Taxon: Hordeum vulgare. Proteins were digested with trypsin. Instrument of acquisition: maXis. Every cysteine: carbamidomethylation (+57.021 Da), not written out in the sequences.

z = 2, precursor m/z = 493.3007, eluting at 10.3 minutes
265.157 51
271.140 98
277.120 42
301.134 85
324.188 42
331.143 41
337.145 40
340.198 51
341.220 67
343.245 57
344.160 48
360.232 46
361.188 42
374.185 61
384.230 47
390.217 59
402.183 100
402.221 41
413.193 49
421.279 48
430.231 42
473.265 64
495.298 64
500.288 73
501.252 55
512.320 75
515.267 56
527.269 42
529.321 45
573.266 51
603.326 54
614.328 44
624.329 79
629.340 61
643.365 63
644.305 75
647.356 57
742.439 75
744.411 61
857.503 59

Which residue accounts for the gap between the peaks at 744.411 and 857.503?
Gap: 113.092 | Match: leucine or isoleucine (L/I) | Residue mass: 113.084

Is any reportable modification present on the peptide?
No modifications to list.

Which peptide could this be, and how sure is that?
KLAAQMVPK
Est. probability: 99%
Next best: nothing close

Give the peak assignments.
495.298 is b5-NH3+, 512.320 is b5+, 643.365 is b6+, 742.439 is b7+, 744.411 is y7+, 857.503 is y8+

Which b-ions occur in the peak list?
b5, b6 and b7.